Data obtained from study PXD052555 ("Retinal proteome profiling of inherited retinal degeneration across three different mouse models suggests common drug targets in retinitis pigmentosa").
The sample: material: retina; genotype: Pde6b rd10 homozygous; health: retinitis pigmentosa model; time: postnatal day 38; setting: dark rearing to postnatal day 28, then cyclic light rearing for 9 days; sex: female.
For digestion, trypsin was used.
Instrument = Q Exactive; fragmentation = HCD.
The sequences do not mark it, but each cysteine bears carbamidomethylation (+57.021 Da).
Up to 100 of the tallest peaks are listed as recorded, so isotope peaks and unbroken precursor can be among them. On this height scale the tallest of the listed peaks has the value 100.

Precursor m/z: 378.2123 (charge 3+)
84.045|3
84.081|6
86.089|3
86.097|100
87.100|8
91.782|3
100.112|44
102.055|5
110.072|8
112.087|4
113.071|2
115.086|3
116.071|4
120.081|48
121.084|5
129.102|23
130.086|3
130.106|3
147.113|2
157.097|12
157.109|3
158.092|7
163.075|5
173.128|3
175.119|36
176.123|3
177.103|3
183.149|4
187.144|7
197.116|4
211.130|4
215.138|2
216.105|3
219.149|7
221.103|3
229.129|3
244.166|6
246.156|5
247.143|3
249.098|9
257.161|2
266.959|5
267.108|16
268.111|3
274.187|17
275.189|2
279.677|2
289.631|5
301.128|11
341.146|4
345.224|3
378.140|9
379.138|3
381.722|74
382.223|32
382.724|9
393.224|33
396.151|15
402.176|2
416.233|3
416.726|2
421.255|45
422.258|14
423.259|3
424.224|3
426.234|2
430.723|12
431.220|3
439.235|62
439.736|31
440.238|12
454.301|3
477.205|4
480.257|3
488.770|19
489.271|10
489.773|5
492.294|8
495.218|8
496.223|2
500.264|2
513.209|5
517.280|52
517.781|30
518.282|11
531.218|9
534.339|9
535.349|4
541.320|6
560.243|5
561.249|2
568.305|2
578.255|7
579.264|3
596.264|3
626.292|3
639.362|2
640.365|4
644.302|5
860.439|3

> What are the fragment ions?
* 175.119 = y1 +R
* 345.224 = y3 +IG
* 279.677 = y5++ +GR
* 381.722 = y7++ +GF
* 439.235 = y8++ +N[Deamidated]
* 488.770 = y9++ +V
* 517.280 = y10++ +G
* 157.097 = b2 +VG
* 157.109 = y1-H2O
* 158.092 = y1-NH3
* 541.320 = y5-NH3
* 860.439 = y8-NH3
* 430.723 = y8-NH3++
* 480.257 = y9-NH3++
* 129.102 = a2
* 86.097 = immonium L/I
* 112.087 = immonium R-NH3
* 120.081 = immonium F
* 87.100 = immonium L/I isotope
* 121.084 = immonium F isotope
* 130.106 = a2 isotope
* 176.123 = y1 isotope
* 382.223 = y7++ isotope
* 382.724 = y7++ 2nd isotope
* 439.736 = y8++ isotope
* 440.238 = y8++ 2nd isotope
* 489.271 = y9++ isotope
* 489.773 = y9++ 2nd isotope
* 517.781 = y10++ isotope
* 518.282 = y10++ 2nd isotope

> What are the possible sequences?
VGVN[Deamidated]GFGRIGR 0.99

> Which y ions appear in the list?
y1, y3, y5, y7, y8, y9 and y10.

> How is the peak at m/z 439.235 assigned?
For m/z 439.235, the assignment is y8++: the last 8 residues (NGFGRIGR), charge 2+.